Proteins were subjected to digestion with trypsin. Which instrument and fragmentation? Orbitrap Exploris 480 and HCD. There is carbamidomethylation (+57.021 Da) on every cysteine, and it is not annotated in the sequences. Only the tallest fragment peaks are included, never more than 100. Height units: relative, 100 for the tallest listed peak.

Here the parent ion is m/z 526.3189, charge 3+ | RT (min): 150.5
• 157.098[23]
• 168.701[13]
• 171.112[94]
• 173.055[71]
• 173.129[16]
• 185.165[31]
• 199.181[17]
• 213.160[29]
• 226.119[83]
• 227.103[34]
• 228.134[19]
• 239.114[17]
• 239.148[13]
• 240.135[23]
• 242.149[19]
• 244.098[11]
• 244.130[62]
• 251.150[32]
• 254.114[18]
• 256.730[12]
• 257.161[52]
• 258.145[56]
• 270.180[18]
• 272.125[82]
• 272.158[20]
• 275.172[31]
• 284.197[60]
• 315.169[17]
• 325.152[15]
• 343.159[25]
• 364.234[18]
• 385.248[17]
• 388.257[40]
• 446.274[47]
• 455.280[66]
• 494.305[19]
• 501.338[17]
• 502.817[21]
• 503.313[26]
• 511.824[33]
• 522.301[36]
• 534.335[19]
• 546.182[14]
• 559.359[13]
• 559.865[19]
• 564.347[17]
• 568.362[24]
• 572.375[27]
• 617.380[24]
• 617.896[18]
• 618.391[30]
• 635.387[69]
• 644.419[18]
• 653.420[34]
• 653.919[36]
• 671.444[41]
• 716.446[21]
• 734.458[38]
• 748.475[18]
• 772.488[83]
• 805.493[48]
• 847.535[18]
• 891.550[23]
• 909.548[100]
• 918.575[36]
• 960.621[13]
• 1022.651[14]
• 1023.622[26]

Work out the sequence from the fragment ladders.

The neutral mass calculated from the precursor m/z 526.3189 and charge 3+ is 1575.935 Da.

y-ion series, C-terminus onward, starting at 19.018 (water plus a proton):
y2 275.172: +256.154 = a gap consistent with K + Q
y3 388.257: +113.085 = L/I
y4 501.338: +113.081 = L/I
y5 572.375: +71.037 = A
y6 671.444: +99.069 = V
y7 772.488: +101.044 = T
y8 909.548: +137.060 = H
y9 1022.651: +113.103 = L/I
Gap from the last y ion to MH+: 554.29 = an unresolved gap

b series, N-terminal residue first, counted from a proton (1.007):
b2 173.055: +172.048 = a gap consistent with D + G
b3 272.125: +99.070 = V
b4 343.159: +71.034 = A

Between the cleavages of b 343.159 and y 1022.651, by the precursor mass: 212.14 = a gap consistent with L/I + V

The steps fix <gap 172.048>VA<gap 212.14>LHTVALL<gap 256.154>, where a mass stands for residues that they leave open. L stands for leucine or isoleucine, which have the same mass.

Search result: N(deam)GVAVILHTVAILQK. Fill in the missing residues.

172.048: N(deam)G, 172.048 by calculation
212.14: VI, 212.152 by calculation
256.154: QK, 256.154 by calculation
Total: 1575.935 Da calculated, 1575.935 Da from the precursor.

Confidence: very high, 98%
Matched peaks: 275.172 (y2 +QK), 388.257 (y3 +L), 501.338 (y4 +I), 572.375 (y5 +A), 671.444 (y6 +V), 772.488 (y7 +T), 909.548 (y8 +H), 455.280 (y8^2), 1022.651 (y9 +L), 511.824 (y9^2), 568.362 (y10^2 +I), 617.896 (y11^2 +V), 653.420 (y12^2 +A), 173.055 (b2 +N(deam)G), 272.125 (b3 +V), 343.159 (b4 +A), 257.161 (y2-H2O), 258.145 (y2-NH3), 891.550 (y8-H2O), 446.274 (y8-H2O^2), 502.817 (y9-H2O^2), 503.313 (y9-NH3^2), 559.359 (y10-H2O^2), 644.419 (y12-H2O^2), 254.114 (b3-H2O), 325.152 (b4-H2O), 244.130 (a3), 157.098 (int GV), 171.112 (int VA), 185.165 (int VI-CO), 213.160 (int VI), 228.134 (int GVA), 239.114 (int HT), 242.149 (int LQ), 251.150 (int LH), 270.180 (int VAV), 272.158 (int TVA), 284.197 (int AVI), 364.234 (int ILH), 653.919 (y12^2+i)